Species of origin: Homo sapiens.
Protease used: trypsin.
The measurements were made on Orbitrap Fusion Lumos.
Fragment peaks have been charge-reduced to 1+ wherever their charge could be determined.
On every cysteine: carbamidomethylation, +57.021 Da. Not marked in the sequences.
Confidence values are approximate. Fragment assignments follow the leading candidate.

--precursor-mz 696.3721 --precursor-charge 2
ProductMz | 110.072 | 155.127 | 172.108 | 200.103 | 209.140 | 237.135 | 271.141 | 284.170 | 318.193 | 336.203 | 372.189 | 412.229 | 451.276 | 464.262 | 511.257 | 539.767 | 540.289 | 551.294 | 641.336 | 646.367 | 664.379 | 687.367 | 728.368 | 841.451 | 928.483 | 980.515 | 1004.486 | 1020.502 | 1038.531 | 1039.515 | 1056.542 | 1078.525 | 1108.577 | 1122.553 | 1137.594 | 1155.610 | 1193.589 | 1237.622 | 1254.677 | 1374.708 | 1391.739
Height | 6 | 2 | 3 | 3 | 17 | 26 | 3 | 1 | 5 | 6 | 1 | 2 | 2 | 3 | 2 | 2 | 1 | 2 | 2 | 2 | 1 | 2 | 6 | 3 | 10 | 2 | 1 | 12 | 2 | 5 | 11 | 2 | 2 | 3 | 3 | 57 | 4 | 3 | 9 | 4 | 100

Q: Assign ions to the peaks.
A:
y1 +K(+8) 155.127
y2 +E 284.170
y3 +Q 412.229
y4 +Q 540.289
y5 +T 641.336
y6 +S 728.368
y7 +I 841.451
y8 +S 928.483
y9 +Q 1056.542
y10 +V 1155.610
y11 +V 1254.677
b2 +HV 237.135
b3 +V 336.203
b4 +Q 464.262
b5 +S 551.294
b6 +I 664.379
b9 +STQ 980.515
b10 +Q 1108.577
b11 +E 1237.622
y9-H2O 1038.531
y9-NH3 1039.515
y10-H2O 1137.594
b3-H2O 318.193
b6-H2O 646.367
a2 209.140
prec-H2O^2+ 687.367
prec 1391.739
Imm-H 110.072

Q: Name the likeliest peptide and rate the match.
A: HVVQSISTQQEK(+8)
Probability correct: 0.99

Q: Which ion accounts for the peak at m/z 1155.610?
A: Identity of m/z 1155.610: y10 - the last 10 residues (VQSISTQQEK), charge 1+.

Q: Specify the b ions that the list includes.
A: b2, b3, b4, b5, b6, b9, b10 and b11.

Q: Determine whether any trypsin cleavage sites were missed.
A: None.

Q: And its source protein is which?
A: ATP synthase peripheral stalk subunit b, mitochondrial (ATP5PB, P24539), residues 222 to 233.